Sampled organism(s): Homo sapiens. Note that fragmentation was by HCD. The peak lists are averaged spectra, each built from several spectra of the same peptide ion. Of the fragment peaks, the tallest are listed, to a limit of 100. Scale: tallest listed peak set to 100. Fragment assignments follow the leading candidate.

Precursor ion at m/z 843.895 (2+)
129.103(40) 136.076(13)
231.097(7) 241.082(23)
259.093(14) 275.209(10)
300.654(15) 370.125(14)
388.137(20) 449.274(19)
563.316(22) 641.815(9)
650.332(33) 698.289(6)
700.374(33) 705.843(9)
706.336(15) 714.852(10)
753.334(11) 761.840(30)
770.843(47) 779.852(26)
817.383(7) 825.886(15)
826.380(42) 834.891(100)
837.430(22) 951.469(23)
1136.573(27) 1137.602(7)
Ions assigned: y1-H2O+ at 129.103 | immonium Y at 136.076 | a2+ at 231.097 | b2-H2O+ at 241.082 | b2+ at 259.093 | y2+ at 275.209 | b3-H2O+ at 370.125 | b3+ at 388.137 | y4+ at 449.274 | y5+ at 563.316 | y11-NH3++ at 641.815 | y11++ at 650.332 | b12-NH3++ at 698.289 | y6+ at 700.374 | y12-H2O++ at 705.843 | y12-NH3++ at 706.336 | y12++ at 714.852 | b13-H2O++ at 761.840 | b13++ at 770.843 | parent-H2O++ at 834.891 | y7+ at 837.430 | y8+ at 951.469 | y10+ at 1136.573
Possible sequences: {"EEEYGKNHHNSSKK": "99%"}
PTMs: none
Elemental formula: C70H107N23O26
Theoretical neutral mass: 1685.7758 Da
Source protein: Filaggrin (FLG, P20930)
Order not fixed by the main ion series: G5-K6